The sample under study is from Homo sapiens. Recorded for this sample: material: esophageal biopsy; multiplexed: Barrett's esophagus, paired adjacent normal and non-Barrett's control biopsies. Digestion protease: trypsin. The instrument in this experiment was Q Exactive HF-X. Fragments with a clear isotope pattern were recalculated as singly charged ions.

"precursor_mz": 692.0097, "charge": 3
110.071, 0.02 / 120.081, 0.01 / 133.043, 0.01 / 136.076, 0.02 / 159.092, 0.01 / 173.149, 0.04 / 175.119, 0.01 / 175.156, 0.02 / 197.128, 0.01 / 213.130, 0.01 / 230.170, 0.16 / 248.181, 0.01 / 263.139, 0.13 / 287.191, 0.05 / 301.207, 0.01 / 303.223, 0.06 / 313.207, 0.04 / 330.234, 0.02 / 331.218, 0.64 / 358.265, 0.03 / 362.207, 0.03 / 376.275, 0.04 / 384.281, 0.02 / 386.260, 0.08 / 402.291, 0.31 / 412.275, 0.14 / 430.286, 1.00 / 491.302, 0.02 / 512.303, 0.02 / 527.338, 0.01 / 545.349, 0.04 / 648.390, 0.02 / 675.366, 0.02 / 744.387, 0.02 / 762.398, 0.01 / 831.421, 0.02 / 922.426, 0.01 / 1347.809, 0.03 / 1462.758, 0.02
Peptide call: (+229.16)-APNYSC(+57.02)VMTGSWDK(+229.16) - high, 90%
Modified residues: a TMT 6/10/11-plex tag on the N-terminus, carbamidomethylation on C6 and a TMT 6/10/11-plex tag on K14; Calculated monoisotopic mass: 2073.0065 Da; Precursor error: +0.4 ppm; Matched intensity: 13%; Bonds covered: 7 of 13
Explained peaks:
* 230.170 = cleaved tag
* 376.275 = y_1
* 358.265 = y_1-H2O
* 512.303 = b_3
* 136.076 = imm. Y
* 491.302 = y_2
* 744.387 = b_5-H2O
* 675.366 = b_4
* 133.043 = imm. C(cam)
* 159.092 = imm. W
* 922.426 = b_6
* 301.207 = b_1
* 762.398 = b_5